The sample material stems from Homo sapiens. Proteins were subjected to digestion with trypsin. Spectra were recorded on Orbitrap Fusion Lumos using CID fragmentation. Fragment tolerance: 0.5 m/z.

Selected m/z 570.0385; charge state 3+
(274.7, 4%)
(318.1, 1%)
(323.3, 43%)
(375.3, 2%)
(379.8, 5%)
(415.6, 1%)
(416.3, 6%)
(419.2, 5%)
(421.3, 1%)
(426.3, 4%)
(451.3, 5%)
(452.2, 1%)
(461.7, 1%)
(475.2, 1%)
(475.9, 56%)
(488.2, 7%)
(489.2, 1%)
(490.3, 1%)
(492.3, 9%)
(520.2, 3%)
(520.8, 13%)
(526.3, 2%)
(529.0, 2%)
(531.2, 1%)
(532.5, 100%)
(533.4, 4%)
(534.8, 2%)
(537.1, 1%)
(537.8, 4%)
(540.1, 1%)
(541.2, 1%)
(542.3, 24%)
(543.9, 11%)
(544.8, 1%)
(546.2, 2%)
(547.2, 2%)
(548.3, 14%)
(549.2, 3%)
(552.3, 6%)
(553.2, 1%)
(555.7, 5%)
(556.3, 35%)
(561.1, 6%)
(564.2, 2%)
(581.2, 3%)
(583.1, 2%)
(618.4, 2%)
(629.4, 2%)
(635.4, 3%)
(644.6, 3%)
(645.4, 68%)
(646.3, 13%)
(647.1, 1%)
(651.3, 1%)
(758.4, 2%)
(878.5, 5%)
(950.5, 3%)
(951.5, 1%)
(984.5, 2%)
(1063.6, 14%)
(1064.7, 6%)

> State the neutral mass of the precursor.
1707.094 Da, which is the difference m/z − 1.00728 multiplied by 3.

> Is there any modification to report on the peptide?
Yes, namely a TMTpro tag on the N-terminus and a TMTpro tag on K11.

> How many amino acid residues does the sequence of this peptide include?
Its length is 11 residues.

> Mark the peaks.
y(1) 451.3, y(2) 548.3, y(2)^2 274.7, y(3) 645.4, y(3)^2 323.3, y(4)^2 379.8, y(7)^2 534.8, b(6)^2 426.3, b(7) 950.5, b(7)^2 475.9, b(8) 1063.6, b(8)^2 532.5, b(10)^2 629.4, y(1) isotope 452.2, y(2) isotope 549.2, y(3) isotope 646.3, b(7) isotope 951.5, b(8) isotope 1064.7

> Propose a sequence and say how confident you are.
[TMTpro]-APAPPLVLPPK[TMTpro], probability 99%